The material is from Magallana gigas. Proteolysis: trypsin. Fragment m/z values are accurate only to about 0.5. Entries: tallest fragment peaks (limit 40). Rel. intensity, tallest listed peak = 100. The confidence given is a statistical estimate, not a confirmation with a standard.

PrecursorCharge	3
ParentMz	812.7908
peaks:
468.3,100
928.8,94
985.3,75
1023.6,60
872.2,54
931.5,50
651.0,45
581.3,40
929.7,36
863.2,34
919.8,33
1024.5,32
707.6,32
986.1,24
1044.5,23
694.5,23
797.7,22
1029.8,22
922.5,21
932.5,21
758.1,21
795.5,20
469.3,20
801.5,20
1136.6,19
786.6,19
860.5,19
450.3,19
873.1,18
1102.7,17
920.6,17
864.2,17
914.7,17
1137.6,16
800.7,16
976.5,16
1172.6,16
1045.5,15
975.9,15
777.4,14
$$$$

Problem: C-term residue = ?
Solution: K (lysine).

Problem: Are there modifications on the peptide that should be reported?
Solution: The answer is no.

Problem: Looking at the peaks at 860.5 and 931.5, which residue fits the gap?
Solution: The spacing of 71.0 matches alanine (A), whose residue mass is 71.0.

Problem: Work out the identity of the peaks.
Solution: 468.3 = y4; 581.3 = y5 +L; 694.5 = y6 +L; 922.5 = y8 +DL; 1023.6 = y9 +T; 1136.6 = y10 +I; 1029.8 = y19 2+; 860.5 = b9; 931.5 = b10 +A; 1044.5 = b11 +L; 1172.6 = b12 +Q; 651.0 = b13 2+ +Q; 707.6 = b14 2+ +I; 758.1 = b15 2+ +T; 872.2 = b17 2+ +DL; 928.8 = b18 2+ +L; 985.3 = b19 2+ +L; 450.3 = y4-H2O; 863.2 = b17-H2O 2+; 976.5 = b19-NH3 2+ or b19-H2O 2+; 469.3 = y4 isotope; 932.5 = b10 isotope; 1024.5 = y9 isotope; 1045.5 = b11 isotope; 1137.6 = y10 isotope

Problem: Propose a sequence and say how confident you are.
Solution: SGPHPASLLALQQITDLLLPHSK, probability 0.99

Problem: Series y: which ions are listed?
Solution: y4, y5, y6, y8, y9, y10 and y19.